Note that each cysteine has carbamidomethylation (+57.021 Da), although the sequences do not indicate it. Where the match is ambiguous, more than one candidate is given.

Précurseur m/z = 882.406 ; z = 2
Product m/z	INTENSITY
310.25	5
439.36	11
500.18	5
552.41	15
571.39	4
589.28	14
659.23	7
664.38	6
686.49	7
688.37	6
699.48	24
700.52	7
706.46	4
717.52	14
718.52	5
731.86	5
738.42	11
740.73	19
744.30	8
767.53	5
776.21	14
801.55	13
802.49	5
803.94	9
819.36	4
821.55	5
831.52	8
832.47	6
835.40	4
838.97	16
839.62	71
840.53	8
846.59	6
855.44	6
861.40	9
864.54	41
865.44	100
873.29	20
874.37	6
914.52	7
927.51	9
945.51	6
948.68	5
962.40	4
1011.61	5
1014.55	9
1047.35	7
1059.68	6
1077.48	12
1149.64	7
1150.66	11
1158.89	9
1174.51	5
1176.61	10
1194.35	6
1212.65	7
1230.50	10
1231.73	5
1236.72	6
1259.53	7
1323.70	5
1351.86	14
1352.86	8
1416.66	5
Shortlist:
* EFAGEDTSDLFLEER(+6), near certain
Elemental formula: C70[13C]6H112N18O30
Theoretical neutral mass: 1762.7993 Da
Explained intensity: 17%
Bond coverage: 8 of 14
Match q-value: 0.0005
Source protein: Exportin-1 (Xpo1, Q6P5F9)
Location: 1024-1038
Organism: Mus musculus
Ion assignments: 310.25 (y2 +ER(+6)), 439.36 (y3 +E), 552.41 (y4 +L), 699.48 (y5 +F), 927.51 (y7 +DL), 1014.55 (y8 +S), 1230.50 (y10 +DT), 1416.66 (y12 +GE), 819.36 (b8-18), 1047.35 (b10-18), 873.29 (precursor-18(2+)), 700.52 (y5 iso1)

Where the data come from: The sample under study is from Mus musculus. Sample details: strain: TtT/GF; material: cultured cells; silac mix: vehicle (light) and TGFβ (heavy); fraction: fraction 1. The enzyme used for digestion was trypsin. Note that the instrument was LTQ Orbitrap. Fragments were measured at unit resolution, so match them within 0.5 m/z.